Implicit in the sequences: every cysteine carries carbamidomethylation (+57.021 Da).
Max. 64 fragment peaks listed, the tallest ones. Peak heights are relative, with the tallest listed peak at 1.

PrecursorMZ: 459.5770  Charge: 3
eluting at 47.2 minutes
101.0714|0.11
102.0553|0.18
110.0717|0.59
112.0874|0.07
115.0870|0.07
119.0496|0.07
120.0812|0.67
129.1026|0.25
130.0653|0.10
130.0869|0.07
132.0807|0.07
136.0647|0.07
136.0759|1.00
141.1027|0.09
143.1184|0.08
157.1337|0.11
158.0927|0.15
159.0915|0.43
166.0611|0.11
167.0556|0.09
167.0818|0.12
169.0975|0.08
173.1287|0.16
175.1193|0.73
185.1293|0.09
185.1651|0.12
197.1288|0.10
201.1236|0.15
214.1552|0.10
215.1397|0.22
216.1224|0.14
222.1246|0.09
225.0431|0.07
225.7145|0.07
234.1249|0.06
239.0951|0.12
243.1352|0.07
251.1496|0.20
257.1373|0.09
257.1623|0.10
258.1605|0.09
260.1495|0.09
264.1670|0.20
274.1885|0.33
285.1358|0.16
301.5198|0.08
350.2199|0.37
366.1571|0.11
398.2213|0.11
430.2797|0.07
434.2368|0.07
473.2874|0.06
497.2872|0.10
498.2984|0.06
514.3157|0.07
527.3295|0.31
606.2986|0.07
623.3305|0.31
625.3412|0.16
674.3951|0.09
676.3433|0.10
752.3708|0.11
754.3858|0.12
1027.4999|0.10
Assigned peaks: 175.1193 y1 +R, 274.1885 y2 +V, 623.3305 y4 +YW, 752.3708 y5 +E, 1027.4999 y7 +FQ, 350.2199 b3 +VIH, 497.2872 b4 +F, 625.3412 b5 +Q, 754.3858 b6 +E, 158.0927 y1-NH3, 257.1623 y2-NH3, 222.1246 y3-NH3²⁺, 606.2986 y4-NH3, 185.1651 a2, 251.1496 IH internal, 257.1373 HF-CO internal, 285.1358 HF internal, 398.2213 IHF internal, 101.0714 imm(Q), 102.0553 imm(E), 110.0717 imm(H), 112.0874 imm(R-NH3), 120.0812 imm(F), 136.0759 imm(Y), 159.0915 imm(W)
Potential peptides:
1. VIHFQEYWVR [confident, 99%]
PTMs: none
Molecular formula: C67H93N17O15
Calculated monoisotopic mass: 1375.7037 Da
Matched intensity: 61%
Backbone bonds with an ion: 6 of 9
From protein: Phosphoenolpyruvate transferase (cofD, A0ABY6I6A1)
Protein's organism: Streptomyces peucetius
Precursor neutral mass: 1375.709 Da

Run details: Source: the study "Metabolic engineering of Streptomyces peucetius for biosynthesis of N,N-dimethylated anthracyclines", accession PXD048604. The sample was obtained from Streptomyces peucetius subsp. caesius. Enzyme used for proteolysis: trypsin. For these measurements the instrument was Q Exactive HF and fragmentation was done by HCD.